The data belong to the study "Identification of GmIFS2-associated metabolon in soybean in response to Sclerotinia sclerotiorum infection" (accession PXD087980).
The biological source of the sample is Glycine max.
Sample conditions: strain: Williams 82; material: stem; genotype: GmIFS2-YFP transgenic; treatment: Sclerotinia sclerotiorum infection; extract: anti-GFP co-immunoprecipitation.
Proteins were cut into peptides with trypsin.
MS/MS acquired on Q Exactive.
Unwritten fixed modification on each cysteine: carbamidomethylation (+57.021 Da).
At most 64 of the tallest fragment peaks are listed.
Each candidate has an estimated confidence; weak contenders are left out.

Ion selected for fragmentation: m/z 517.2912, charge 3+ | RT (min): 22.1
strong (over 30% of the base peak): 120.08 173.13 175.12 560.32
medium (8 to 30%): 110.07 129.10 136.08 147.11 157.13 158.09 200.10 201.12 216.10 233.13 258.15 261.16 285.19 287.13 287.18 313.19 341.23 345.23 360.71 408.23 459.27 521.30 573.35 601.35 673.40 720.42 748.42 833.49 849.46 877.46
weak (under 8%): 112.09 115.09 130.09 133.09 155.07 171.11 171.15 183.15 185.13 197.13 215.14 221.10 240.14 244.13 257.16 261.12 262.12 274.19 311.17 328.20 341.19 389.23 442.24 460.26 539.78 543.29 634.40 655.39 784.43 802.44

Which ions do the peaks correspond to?
175.12 y1 +R, 274.19 y2 +V, 345.23 y3 +A, 459.27 y4 +N, 560.32 y5 +T, 673.40 y6 +L, 802.44 y7 +E, 185.13 b2 +AL, 341.23 b3 +R, 601.35 b5 +PY, 748.42 b6 +F, 877.46 b7 +E, 158.09 y1-NH3, 257.16 y2-NH3, 328.20 y3-NH3, 442.24 y4-NH3, 543.29 y5-NH3, 655.39 y6-H2O, 784.43 y7-H2O, 157.13 a2, 573.35 a5, 720.42 a6, 849.46 a7, 171.11 internal AV, 197.13 internal LT-H2O, 215.14 internal LT, 216.10 internal TN, 233.13 internal PY-CO, 261.12 internal PY, 287.13 internal TNA, 112.09 immonium R-NH3, 120.08 immonium F, 136.08 immonium Y

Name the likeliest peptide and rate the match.
  ALRPYFELTNAVR: very high

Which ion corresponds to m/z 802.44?
At m/z 802.44: y7, corresponding to the last 7 residues (ELTNAVR), charge 1+.

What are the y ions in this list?
y1, y2, y3, y4, y5, y6 and y7.